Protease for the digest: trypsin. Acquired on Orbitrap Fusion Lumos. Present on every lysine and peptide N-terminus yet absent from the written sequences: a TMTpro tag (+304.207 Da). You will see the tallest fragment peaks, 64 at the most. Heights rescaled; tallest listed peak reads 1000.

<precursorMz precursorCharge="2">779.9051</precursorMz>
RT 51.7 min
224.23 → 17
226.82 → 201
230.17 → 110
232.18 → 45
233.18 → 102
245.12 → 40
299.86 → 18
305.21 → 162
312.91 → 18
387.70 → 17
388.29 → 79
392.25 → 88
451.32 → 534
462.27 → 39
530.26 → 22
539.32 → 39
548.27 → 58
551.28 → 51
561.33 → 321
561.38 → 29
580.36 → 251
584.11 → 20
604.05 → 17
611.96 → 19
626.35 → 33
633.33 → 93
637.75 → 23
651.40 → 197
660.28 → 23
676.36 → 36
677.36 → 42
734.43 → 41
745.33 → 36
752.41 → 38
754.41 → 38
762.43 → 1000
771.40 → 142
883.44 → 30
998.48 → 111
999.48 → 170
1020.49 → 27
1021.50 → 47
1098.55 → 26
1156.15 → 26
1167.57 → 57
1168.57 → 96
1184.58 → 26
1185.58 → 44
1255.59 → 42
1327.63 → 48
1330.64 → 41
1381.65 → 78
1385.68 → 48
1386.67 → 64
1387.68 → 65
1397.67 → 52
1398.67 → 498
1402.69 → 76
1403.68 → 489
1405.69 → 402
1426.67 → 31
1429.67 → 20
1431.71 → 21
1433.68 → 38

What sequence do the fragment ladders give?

Precursor record: m/z 779.9051 | charge 2+ | neutral mass 1557.796 Da.

y series from the C-terminal end, starting value H2O + H+ (19.018):
y? 462.27: +443.25 = an unread stretch
y? 561.33: +99.06 = V
y? 676.36: +115.03 = D
y? 1020.49: +344.13 = an unread stretch
y? 1167.57: +147.08 = F
The last y ion falls 391.23 short of MH+, which corresponds to S with the terminal +304.21

b series, N-terminal end first, starting from the mass of a proton (1.007):
b1 392.25: +391.24 = S with the terminal +304.21
b2 539.32: +147.07 = F
b3 626.35: +87.03 = S
b4 754.41: +128.06 = Q
b5 883.44: +129.03 = E
b6 998.48: +115.04 = D
b8 1184.58: +186.10 = a gap that may be S + V (this step gives no order)
From the last b ion to the whole peptide (MH+, less water): 356.21 = an unread stretch

Across the two ladders, b 1184.58 to the complement of y 462.27: 87.04 = S

These steps get as far as SFSQEDVS<356.21>, leaving the gaps open.

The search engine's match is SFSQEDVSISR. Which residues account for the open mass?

- ISR: calculated 356.217, observed 356.21
The whole peptide comes to 1557.796 Da, against 1557.796 measured.

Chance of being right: 99%
Fragment assignments:
462.27	y4
561.33	y5
676.36	y6
1020.49	y9
1167.57	y10
392.25	b1
539.32	b2
626.35	b3
754.41	b4
883.44	b5
998.48	b6
1184.58	b8
245.12	y2-NH3
771.40	precursor-NH3++
305.21	whole tag